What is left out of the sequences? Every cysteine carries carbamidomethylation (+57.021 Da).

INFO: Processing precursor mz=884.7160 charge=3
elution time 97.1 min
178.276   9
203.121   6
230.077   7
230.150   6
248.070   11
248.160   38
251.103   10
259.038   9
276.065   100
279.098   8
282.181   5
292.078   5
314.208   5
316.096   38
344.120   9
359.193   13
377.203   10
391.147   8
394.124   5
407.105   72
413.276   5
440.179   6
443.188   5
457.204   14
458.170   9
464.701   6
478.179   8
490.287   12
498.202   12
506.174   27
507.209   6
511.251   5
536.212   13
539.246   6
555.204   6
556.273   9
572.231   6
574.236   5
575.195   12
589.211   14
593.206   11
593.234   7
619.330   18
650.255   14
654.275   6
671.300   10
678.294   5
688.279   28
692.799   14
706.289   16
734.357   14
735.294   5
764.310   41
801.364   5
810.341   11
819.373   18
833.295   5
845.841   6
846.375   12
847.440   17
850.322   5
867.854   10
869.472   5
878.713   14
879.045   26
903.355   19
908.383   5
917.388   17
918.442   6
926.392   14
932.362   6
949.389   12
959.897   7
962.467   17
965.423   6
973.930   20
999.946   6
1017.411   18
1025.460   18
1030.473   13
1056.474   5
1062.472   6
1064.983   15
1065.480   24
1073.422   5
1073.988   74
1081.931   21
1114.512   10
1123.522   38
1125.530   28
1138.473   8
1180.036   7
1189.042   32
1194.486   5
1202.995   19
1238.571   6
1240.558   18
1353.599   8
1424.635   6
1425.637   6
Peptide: DCMVSLIVDNNLDYDLDEIETK with a calcium ion in place of two protons (+37.947 Da) (unlocalised)
Reliability: good, 90%
Competing matches: none close
From protein: DNA replication licensing factor MCM4 (MCM4, P30665) | Location: 278-299 | Measured neutral mass: 2651.126 Da
Annotated peaks:
b2: 276.065
y18^2: 1073.988
b3: 407.105
y19^2: 1123.522
y2: 248.160
y20^2: 1189.042
y9: 1125.530
b6-18: 688.279
b4: 506.174
precursor-17^3: 879.045
y18-17^2: 1065.480
y16^2: 973.930
b7: 819.373
y5: 619.330
y10: 1240.558
y8: 962.467
y15^2: 917.388
y7: 847.440
b6: 706.289
y18-18^2: 1064.983
precursor-18^3: 878.713
int NNLD: 457.204
y6: 734.357
y17^2: 1030.473
y3-18: 359.193
y4: 490.287
b5-18: 575.195
y21^3: 846.375
a2: 248.070
b5: 593.206
y14^2: 867.854
y3: 377.203
int DY-28: 251.103
y19-18^2: 1114.512
a4: 478.179
int CMV: 391.147
int DY: 279.098
y20-18^2: 1180.036
y2-18: 230.150
y16-17^2: 965.423
b8: 918.442
int LDYD: 507.209
int DYD: 394.124
int SLI: 314.208
int VSLI: 413.276
int CM: 292.078
b7-18: 801.364
y15-18^2: 908.383
a6: 678.294

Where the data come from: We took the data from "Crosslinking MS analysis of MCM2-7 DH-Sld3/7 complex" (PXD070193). organism=Saccharomyces cerevisiae. Cleaved with trypsin. Recorded on Orbitrap Fusion Lumos.